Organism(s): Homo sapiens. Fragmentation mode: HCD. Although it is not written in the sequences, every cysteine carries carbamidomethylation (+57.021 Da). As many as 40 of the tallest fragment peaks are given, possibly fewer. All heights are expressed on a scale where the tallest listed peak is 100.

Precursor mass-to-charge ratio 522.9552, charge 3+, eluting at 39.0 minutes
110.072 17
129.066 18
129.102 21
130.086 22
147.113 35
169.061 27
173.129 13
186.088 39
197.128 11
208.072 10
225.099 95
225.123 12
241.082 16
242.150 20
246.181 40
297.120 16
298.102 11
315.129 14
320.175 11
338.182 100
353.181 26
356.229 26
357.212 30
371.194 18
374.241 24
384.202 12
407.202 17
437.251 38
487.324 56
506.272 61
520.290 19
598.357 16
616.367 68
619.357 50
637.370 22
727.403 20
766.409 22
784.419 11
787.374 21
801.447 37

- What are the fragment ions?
  147.113: y(1)
246.181: y(2)
374.241: y(3)
487.324: y(4)
616.367: y(5)
801.447: y(7)
225.099: b(2)
338.182: b(3)
437.251: b(4)
637.370: b(6)
766.409: b(7)
129.102: y(1)-H2O
130.086: y(1)-NH3
356.229: y(3)-H2O
357.212: y(3)-NH3
598.357: y(5)-H2O
727.403: y(6)-NH3
784.419: y(7)-NH3
320.175: b(3)-H2O
506.272: b(5)-H2O
619.357: b(6)-H2O
186.088: int GQ
242.150: int IQ
297.120: int EGQ-H2O
315.129: int EGQ
353.181: int QEI-H2O
371.194: int QEI
110.072: Imm-H

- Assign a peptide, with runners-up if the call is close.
  SHIVSLEGQEIQVK
Conf.: 99%

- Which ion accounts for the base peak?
  m/z 338.182, ion b(3), the first 3 residues (SHI), charge 1+.

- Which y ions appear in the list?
  y1, y2, y3, y4, y5 and y7.

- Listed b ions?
  b2, b3, b4, b6 and b7.